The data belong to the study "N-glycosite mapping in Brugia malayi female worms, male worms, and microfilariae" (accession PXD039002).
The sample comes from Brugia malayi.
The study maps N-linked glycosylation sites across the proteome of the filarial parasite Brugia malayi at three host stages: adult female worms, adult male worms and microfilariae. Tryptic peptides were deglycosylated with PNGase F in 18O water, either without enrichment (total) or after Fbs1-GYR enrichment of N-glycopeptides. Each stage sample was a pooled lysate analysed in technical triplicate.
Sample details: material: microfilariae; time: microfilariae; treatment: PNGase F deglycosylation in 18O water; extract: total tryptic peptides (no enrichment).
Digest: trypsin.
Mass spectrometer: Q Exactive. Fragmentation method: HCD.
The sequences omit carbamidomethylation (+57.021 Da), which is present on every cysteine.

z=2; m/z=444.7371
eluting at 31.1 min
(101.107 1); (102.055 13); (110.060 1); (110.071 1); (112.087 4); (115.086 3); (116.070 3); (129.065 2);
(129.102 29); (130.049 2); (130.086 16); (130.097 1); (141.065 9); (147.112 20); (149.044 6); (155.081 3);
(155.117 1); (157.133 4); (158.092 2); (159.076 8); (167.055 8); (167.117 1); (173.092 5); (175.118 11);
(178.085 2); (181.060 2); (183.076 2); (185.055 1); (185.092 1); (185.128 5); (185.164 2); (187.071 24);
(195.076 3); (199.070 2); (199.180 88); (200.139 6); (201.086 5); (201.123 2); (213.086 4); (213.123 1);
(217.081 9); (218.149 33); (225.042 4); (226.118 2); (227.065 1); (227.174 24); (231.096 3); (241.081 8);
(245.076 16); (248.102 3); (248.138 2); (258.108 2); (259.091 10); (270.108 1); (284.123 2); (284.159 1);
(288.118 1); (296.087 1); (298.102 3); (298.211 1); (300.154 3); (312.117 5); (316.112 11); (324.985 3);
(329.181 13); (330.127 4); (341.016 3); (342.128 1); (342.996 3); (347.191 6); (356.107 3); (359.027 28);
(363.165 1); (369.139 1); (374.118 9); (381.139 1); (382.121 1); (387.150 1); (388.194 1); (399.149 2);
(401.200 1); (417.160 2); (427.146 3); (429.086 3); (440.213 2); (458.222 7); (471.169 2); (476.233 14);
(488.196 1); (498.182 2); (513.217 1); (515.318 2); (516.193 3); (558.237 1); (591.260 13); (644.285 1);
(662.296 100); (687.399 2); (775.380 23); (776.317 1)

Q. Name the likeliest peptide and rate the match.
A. {"LLADEEAK": 0.99}

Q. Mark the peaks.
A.
147.112	y1 +K
218.149	y2 +A
347.191	y3 +E
476.233	y4 +E
591.260	y5 +D
662.296	y6 +A
775.380	y7 +L
388.194	y7^2
227.174	b2 +LL
298.211	b3 +A
129.102	y1-18
130.086	y1-17
200.139	y2-18
201.123	y2-17
329.181	y3-18
458.222	y4-18
644.285	y6-18
199.180	a2
157.133	internal LA-28
159.076	internal AD-28
173.092	internal EA-28
183.076	internal EA-18
185.128	internal LA
187.071	internal AD
201.086	internal EA
217.081	internal DE-28
227.065	internal DE-18
231.096	internal EE-28
241.081	internal EE-18
245.076	internal DE
259.091	internal EE
298.102	internal ADE-18
300.154	internal LAD
312.117	internal EEA-18
316.112	internal ADE
330.127	internal EEA
356.107	internal DEE-18
374.118	internal DEE
101.107	Imm-K
102.055	Imm-E